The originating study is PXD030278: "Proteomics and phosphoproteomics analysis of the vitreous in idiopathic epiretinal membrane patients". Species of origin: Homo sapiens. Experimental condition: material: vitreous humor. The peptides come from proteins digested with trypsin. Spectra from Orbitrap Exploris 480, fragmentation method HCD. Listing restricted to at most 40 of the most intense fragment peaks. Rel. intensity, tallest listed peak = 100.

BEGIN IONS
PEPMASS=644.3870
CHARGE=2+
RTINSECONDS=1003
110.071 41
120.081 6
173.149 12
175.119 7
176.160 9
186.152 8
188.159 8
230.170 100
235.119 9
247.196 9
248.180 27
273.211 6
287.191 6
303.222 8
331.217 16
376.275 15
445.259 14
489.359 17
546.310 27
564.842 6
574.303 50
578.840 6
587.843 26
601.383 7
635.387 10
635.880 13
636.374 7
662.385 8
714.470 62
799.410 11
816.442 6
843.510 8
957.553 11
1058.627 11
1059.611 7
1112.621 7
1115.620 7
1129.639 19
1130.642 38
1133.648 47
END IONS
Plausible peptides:
  (tmt)-TNEPQK(tmt)L (confidence 98%)
Formula: C51[13C]8H100N12[15N]2O17; Monoisotopic mass: 1286.7600 Da; Mass error: -0.4 ppm; Cleavages seen: 5 of 6; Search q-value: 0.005; Protein's organism: Homo sapiens; Neutral mass: 1286.759 Da; Order not fixed by the main ion series: P4-Q5
Ions assigned: {"y2": 489.359, "y4": 714.470, "y5": 843.510, "y6": 957.553, "b1": 331.217, "b2": 445.259, "b3": 574.303, "b5": 799.410, "b6(2+)": 578.840, "a1": 303.222, "a3": 546.310, "intact tag": 230.170}